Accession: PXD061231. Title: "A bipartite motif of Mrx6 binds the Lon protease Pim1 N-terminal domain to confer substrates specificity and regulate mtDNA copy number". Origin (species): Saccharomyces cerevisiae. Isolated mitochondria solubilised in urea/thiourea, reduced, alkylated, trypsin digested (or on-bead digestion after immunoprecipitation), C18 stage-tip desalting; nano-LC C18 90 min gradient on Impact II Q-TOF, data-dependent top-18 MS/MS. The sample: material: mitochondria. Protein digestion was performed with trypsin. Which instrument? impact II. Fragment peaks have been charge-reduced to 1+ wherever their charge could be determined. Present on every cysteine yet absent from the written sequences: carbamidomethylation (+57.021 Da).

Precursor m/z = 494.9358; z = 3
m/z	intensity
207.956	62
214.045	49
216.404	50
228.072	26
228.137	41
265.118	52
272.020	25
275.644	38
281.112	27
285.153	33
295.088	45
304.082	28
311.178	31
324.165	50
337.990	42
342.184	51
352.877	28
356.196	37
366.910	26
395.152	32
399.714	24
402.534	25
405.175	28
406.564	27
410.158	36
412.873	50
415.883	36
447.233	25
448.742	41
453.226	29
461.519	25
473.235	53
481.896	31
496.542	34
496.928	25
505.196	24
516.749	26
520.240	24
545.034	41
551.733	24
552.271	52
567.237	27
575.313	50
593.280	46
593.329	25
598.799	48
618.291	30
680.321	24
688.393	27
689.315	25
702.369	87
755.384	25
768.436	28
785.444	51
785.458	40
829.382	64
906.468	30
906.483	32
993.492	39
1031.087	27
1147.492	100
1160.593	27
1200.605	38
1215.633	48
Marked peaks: y5 (575.313); y6 (688.393); y7 (785.458); b2 (228.137); b3 (342.184); y7-NH3 (768.436); y8-NH3(2+) (448.742); b3-H2O (324.165); b5-H2O (552.271)
Assignment: QVNIDQPIENKGK - strong, 90%
Chemical formula: C63H107N19O22
Calculated monoisotopic mass: 1481.7838 Da
Precursor error: +1.2 ppm
Share of listed intensity explained: 16%
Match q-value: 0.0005
Protein match: Uncharacterized protein YMR124W (YMR124W, P39523)
Taxon: Saccharomyces cerevisiae
Precursor neutral mass: 1481.786 Da